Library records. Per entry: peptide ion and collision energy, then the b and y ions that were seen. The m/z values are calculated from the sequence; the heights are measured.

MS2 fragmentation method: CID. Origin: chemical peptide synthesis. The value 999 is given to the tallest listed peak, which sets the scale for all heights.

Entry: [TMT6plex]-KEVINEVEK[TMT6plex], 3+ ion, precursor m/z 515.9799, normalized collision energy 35
[244.16 40] [b2++]
[302.70 150] [y3++]
[350.23 50] [b4++]
[358.27 40] [b1]
[367.22 30] [y4++]
[376.28 539] [y1]
[407.26 90] [b5++]
[424.24 180] [y5++]
[471.78 559] [b6++]
[480.78 100] [y6++]
[487.31 170] [b2]
[505.32 999] [y2]
[521.31 140] [b7++]
[530.32 20] [y7++]
[585.83 290] [b8++]
[586.38 400] [b3]
[594.84 20] [y8++]
[604.39 340] [y3]
[699.46 190] [b4]
[733.43 50] [y4]
[813.50 40] [b5]
[847.47 20] [y5]
[942.55 30] [b6]

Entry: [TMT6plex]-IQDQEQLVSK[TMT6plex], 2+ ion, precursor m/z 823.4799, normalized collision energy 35
[343.25 150] [b1]
[376.28 190] [y1]
[463.31 440] [y2]
[471.31 150] [b2]
[562.38 220] [y3]
[586.34 999] [b3]
[588.33 60] [y8++]
[652.36 20] [y9++]
[675.46 150] [y4]
[714.40 110] [b4]
[803.52 190] [y5]
[843.44 180] [b5]
[932.56 100] [y6]
[971.50 180] [b6]
[1060.62 589] [y7]
[1084.58 220] [b7]
[1175.65 130] [y8]
[1183.65 280] [b8]
[1270.68 80] [b9]
[1303.71 140] [y9]

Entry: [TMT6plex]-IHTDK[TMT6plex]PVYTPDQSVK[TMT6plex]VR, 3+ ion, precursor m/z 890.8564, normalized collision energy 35
[343.25 110] [b1]
[473.31 180] [y6++]
[480.31 60] [b2]
[527.33 120] [b5++]
[575.85 20] [b6++]
[579.35 70] [y8++]
[581.36 30] [b3]
[625.39 130] [b7++]
[629.87 30] [y9++]
[631.45 30] [y3]
[696.39 739] [b4]
[706.92 210] [b8++]
[711.40 50] [y10++]
[730.51 20] [y4]
[757.44 140] [b9++]
[805.97 10] [b10++]
[809.46 120] [y12++]
[817.55 40] [y5]
[863.48 240] [b11++]
[927.51 30] [b12++]
[945.60 300] [y6]
[971.03 20] [b13++]
[988.09 999] [y13++]
[1020.56 10] [b14++]
[1045.60 90] [y14++]
[1053.65 70] [b5]
[1060.63 30] [y7]
[1096.13 100] [y15++]
[1157.68 340] [y8]
[1164.66 390] [y16++]
[1199.19 20] [b15++]
[1248.73 220] [b16++]
[1249.77 100] [b7]
[1258.73 370] [y9]
[1412.83 20] [b8]
[1421.80 130] [y10]
[1513.88 10] [b9]
[1520.86 20] [y11]
[1617.92 80] [y12]
[1725.96 60] [b11]

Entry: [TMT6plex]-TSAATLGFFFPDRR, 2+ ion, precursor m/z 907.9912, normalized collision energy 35
[331.22 330] [y2]
[418.25 20] [b2]
[489.29 70] [b3]
[543.30 30] [y4]
[560.32 60] [b4]
[628.33 10] [y10++]
[661.37 100] [b5]
[663.85 10] [y11++]
[690.37 30] [y5]
[699.37 20] [y12++]
[742.88 90] [y13++]
[774.46 90] [b6]
[820.94 250] [b13++]
[831.48 120] [b7]
[837.44 60] [y6]
[978.55 150] [b8]
[984.51 10] [y7]
[1041.53 30] [y8]
[1125.61 120] [b9]
[1154.61 20] [y9]
[1255.66 30] [y10]
[1272.68 200] [b10]
[1326.70 20] [y11]
[1397.73 10] [y12]
[1484.76 999] [y13]
[1640.86 410] [b13]

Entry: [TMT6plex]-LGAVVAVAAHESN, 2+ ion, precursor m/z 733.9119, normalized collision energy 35
[343.25 30] [b1]
[349.14 10] [y3]
[400.28 20] [b2]
[471.31 30] [b3]
[486.19 100] [y4]
[498.76 10] [y10++]
[557.23 70] [y5]
[559.85 330] [b10++]
[562.79 10] [y12++]
[570.38 80] [b4]
[624.37 999] [b11++]
[628.27 110] [y6]
[667.89 959] [b12++]
[669.45 200] [b5]
[727.34 30] [y7]
[740.49 110] [b6]
[798.37 30] [y8]
[839.56 240] [b7]
[897.44 20] [y9]
[910.59 230] [b8]
[981.63 370] [b9]
[996.51 20] [y10]
[1067.55 10] [y11]
[1118.69 20] [b10]
[1124.57 30] [y12]

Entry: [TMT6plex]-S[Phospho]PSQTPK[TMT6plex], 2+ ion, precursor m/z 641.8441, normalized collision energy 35
[351.72 40] [y4++]
[376.28 180] [y1]
[395.24 30] [y5++]
[397.17 869] [b1]
[443.76 50] [y6++]
[473.33 709] [y2]
[494.22 60] [b2]
[574.38 210] [y3]
[581.25 120] [b3]
[702.43 90] [y4]
[709.31 70] [b4]
[789.47 40] [y5]
[810.36 60] [b5]
[886.52 999] [y6]
[907.41 40] [b6]

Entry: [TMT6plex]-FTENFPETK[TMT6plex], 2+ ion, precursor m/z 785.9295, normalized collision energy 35
[376.28 110] [y1]
[377.24 150] [b1]
[477.32 310] [y2]
[478.29 130] [b2]
[606.37 50] [y3]
[607.33 290] [b3]
[703.42 999] [y4]
[721.37 400] [b4]
[850.49 230] [y5]
[868.44 589] [b5]
[964.53 300] [y6]
[965.49 80] [b6]
[1093.57 120] [y7]
[1094.54 290] [b7]
[1194.62 270] [y8]
[1195.58 130] [b8]

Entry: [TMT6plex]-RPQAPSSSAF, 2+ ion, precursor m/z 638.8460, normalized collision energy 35
[237.12 30] [y2]
[324.16 10] [y3]
[386.27 210] [b1]
[390.24 30] [b5++]
[411.19 50] [y4]
[433.76 90] [b6++]
[477.27 110] [b7++]
[483.32 30] [b2]
[498.22 60] [y5]
[520.79 759] [b8++]
[556.31 999] [b9++]
[595.27 529] [y6]
[611.38 170] [b3]
[666.31 220] [y7]
[682.42 250] [b4]
[866.50 30] [b6]
[891.42 140] [y9]
[953.54 60] [b7]
[1040.57 60] [b8]
[1111.61 50] [b9]

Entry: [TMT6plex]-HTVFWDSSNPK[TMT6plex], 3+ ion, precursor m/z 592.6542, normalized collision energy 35
[237.17 90] [y2++]
[284.18 10] [b3++]
[294.19 50] [y3++]
[357.71 40] [b4++]
[376.28 290] [y1]
[381.22 20] [y5++]
[438.73 20] [y6++]
[450.75 60] [b5++]
[468.28 30] [b2]
[473.33 999] [y2]
[508.26 290] [b6++]
[531.77 50] [y7++]
[551.78 110] [b7++]
[567.35 190] [b3]
[605.31 30] [y8++]
[652.32 899] [b9++]
[654.84 70] [y9++]
[674.40 70] [y4]
[700.84 40] [b10++]
[705.37 40] [y10++]
[714.41 120] [b4]
[761.44 50] [y5]
[876.46 30] [y6]
[900.49 40] [b5]
[1015.52 30] [b6]